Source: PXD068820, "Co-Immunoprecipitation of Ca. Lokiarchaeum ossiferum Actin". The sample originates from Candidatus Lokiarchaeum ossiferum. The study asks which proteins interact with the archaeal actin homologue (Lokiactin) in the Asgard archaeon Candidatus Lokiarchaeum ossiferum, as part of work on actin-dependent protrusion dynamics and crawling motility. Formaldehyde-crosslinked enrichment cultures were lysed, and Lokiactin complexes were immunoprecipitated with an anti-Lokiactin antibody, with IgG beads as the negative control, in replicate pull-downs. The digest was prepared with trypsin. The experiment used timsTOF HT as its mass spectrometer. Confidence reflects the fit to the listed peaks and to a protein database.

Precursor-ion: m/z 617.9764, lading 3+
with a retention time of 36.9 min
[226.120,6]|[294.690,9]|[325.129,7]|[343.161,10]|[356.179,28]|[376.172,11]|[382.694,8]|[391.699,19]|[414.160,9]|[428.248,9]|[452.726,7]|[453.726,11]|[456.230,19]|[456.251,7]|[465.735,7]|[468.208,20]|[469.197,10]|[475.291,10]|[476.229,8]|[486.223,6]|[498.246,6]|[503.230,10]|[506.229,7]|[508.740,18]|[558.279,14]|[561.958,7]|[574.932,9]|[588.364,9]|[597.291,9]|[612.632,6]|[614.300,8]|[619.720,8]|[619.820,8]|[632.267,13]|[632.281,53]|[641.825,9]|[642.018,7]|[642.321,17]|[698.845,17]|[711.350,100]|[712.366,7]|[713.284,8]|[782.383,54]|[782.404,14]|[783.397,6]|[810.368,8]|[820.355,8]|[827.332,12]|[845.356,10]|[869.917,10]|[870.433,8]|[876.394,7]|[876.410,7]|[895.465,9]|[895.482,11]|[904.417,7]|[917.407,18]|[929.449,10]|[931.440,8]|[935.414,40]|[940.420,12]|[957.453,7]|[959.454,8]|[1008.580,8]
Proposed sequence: IDNLNC[+57.0215]NLLAPGTHSGR, 0.99
Modified residues: carbamidomethylation on C6
Formula: C76H126N26O26S
Calculated mass: 1850.9057 Da
Precursor error: +0.9 ppm
Backbone bonds with an ion: 9 of 16
Taxon: Candidatus Lokiarchaeum
Measured neutral mass: 1850.907 Da
Ion assignments: y7 at 711.35, y8 at 782.38, y7²⁺ at 356.18, y8²⁺ at 391.70, y4 at 456.23, y13²⁺ at 698.85, b8-NH3 at 940.42, b7-NH3 at 827.33, y9 at 895.48, b3 at 343.16, a8 at 929.45, y16²⁺ at 869.92, a4 at 428.25, y12²⁺ at 641.83, y8-H2O²⁺ at 382.69, b6-NH3 at 713.28, y6 at 614.30, b4 at 456.25, b8 at 957.45, internal APG at 226.12